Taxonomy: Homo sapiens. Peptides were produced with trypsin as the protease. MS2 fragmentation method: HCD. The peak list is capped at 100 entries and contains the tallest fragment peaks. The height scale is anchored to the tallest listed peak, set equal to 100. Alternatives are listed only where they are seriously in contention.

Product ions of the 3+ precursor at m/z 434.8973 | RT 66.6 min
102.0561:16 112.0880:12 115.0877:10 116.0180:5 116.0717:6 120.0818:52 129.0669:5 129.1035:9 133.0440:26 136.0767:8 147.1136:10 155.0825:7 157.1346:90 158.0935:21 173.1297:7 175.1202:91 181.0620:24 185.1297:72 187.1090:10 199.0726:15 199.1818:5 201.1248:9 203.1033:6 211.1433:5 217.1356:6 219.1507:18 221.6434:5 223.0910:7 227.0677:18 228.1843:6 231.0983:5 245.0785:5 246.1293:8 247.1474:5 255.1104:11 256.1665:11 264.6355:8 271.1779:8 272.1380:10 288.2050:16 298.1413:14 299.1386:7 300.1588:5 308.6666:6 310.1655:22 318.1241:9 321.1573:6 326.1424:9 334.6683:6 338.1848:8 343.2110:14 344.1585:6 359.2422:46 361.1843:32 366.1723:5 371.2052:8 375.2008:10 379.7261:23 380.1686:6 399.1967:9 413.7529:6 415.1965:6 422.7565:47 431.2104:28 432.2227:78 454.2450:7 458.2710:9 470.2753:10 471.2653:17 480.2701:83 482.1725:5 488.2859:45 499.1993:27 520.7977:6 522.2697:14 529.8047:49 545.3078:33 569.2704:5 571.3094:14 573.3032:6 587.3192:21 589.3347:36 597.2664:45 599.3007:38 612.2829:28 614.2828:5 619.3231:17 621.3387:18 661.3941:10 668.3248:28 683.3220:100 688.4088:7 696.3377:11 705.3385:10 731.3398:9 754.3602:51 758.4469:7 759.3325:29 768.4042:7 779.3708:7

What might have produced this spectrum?
EN[+0.9840]VDRVTEALR
Probability correct: 0.99

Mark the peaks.
175.12 [y1+]; 480.27 [y8++]; 529.80 [y9++]; 422.76 [y7++]; 359.24 [y3+]; 488.29 [y4+]; 597.27 [b5-H2O+]; 589.33 [y5+]; 587.32 [y10++]; 158.09 [y1-NH3+]; 227.07 [b2-H2O+]; 102.06 [a1+]; 288.21 [y2+]; 112.09 [immonium R-NH3]; 696.34 [b6-H2O+]; 470.28 [y4-H2O+]; 399.20 [b7-H2O++]; 271.18 [y2-NH3+]; 371.21 [int VDR]; 688.41 [y6+]; 299.14 [b5-H2O++]; 520.80 [y9-H2O++]; 413.75 [y7-H2O++]; 245.08 [b2+]

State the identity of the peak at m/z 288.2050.
Ion y2+ is the peak at m/z 288.2050: the last 2 residues (LR), charge 1+.

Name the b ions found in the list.
b2.